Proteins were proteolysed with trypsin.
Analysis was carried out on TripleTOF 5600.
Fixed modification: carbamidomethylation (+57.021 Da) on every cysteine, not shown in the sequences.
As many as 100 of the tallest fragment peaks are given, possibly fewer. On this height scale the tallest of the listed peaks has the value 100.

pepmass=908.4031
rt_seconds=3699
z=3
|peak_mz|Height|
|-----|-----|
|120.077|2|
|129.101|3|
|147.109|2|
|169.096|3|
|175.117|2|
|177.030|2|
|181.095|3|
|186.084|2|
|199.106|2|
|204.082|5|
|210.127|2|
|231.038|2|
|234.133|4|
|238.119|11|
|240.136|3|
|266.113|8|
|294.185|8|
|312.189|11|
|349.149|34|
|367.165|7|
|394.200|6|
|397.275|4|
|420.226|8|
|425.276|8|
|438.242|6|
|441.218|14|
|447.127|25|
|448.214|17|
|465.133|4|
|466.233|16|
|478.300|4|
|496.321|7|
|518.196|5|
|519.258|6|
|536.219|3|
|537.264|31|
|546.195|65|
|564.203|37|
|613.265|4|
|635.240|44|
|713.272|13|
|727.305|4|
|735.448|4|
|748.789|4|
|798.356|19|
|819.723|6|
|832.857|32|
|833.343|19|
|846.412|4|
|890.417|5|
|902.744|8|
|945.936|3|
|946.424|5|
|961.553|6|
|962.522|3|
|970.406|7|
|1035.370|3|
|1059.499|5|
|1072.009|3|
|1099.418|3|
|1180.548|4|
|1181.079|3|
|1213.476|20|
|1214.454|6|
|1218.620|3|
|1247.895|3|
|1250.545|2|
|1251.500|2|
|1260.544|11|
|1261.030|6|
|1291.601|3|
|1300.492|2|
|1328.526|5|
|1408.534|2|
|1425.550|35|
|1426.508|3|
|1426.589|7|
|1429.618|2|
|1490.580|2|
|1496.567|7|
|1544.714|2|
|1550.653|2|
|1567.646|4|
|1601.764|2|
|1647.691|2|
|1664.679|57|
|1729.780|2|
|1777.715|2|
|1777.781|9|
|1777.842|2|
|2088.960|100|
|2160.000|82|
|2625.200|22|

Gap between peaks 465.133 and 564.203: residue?
The match is valine (V): gap 99.070, residue mass 99.068.

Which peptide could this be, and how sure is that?
(ac)-GS(ph)PTVAPTLLPAAPDGGEGDANGDHER
Probability: 99%
Runners-up: none close

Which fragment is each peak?
y1 = 175.117; y3 = 441.218; y5 = 613.265; y6 = 727.305; y7 = 798.356; y9 = 970.406; y10 = 1099.418; y12 = 1213.476; y13 = 1328.526; y14 = 1425.550; y14^2+ = 713.272; y15 = 1496.567; y15^2+ = 748.789; y16 = 1567.646; y17 = 1664.679; y17^2+ = 832.857; y18 = 1777.781; y19^2+ = 945.936; y21 = 2088.960; y22 = 2160.000; y24^2+ = 1180.548; y25^3+ = 819.723; b4 = 465.133; b5 = 564.203; b6 = 635.240; b8 = 833.343; b9 = 946.424; b10 = 1059.499; y14-NH3 = 1408.534; y17-NH3 = 1647.691; y22-NH3^2+ = 1072.009; b3-H3PO4 = 266.113; b4-H3PO4 = 367.165; b4-H2O = 447.127; b5-H3PO4 = 466.233; b5-H2O = 546.195; b6-H3PO4 = 537.264; b10-H3PO4 = 961.553; parent-NH3^3+ = 902.744; internal-AP = 169.096; internal-PT-H2O = 181.095; internal-PT = 199.106; internal-PTL = 312.189; internal-PTLL = 425.276